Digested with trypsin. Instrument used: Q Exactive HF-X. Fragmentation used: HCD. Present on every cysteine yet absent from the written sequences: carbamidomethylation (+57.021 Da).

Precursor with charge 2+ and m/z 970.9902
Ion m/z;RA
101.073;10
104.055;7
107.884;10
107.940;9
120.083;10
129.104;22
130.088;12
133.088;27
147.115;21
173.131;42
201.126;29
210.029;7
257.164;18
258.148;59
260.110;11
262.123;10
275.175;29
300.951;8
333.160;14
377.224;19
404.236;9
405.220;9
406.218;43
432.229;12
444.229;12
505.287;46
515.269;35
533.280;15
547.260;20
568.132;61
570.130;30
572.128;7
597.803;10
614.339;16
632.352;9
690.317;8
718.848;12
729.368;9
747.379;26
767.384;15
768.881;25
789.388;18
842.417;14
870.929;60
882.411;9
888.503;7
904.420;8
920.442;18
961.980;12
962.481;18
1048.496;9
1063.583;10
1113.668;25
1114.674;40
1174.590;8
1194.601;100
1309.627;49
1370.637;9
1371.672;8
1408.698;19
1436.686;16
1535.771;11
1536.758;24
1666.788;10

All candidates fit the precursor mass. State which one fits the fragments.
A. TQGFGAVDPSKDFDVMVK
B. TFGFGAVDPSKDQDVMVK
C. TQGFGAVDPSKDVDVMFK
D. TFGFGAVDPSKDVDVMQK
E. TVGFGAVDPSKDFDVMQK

E; TVGFGAVDPSKDFDVMQK. b and y ions with a match: 3 for A, 4 for B, 2 for C, 9 for D and 24 for E.

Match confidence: 0.99
Explained peaks: 101.073 immonium Q, 104.055 immonium M, 120.083 immonium F, 129.104 y1-18, 130.088 y1-17, 147.115 y1, 173.131 a2, 201.126 b2, 257.164 y2-18, 258.148 b3, 260.110 int MQ, 262.123 int GFG, 275.175 y2, 333.160 int GFGA, 377.224 a4, 405.220 b4, 406.218 y3, 444.229 b5-18, 505.287 y4, 515.269 b6-18, 533.280 b6, 597.803 y10^2, 614.339 b7-18, 632.352 b7, 690.317 int PSKDFD, 718.848 b14^2, 729.368 b8-18, 747.379 b8, 767.384 y6, 768.881 y14^2, 842.417 y15^2, 870.929 y16^2, 882.411 y7, 961.980 precursor-18^2, 962.481 precursor-17^2, 1174.590 b12, 1194.601 y10, 1309.627 y11, 1408.698 y12, 1436.686 b14, 1535.771 b15, 1536.758 y14, 1666.788 b16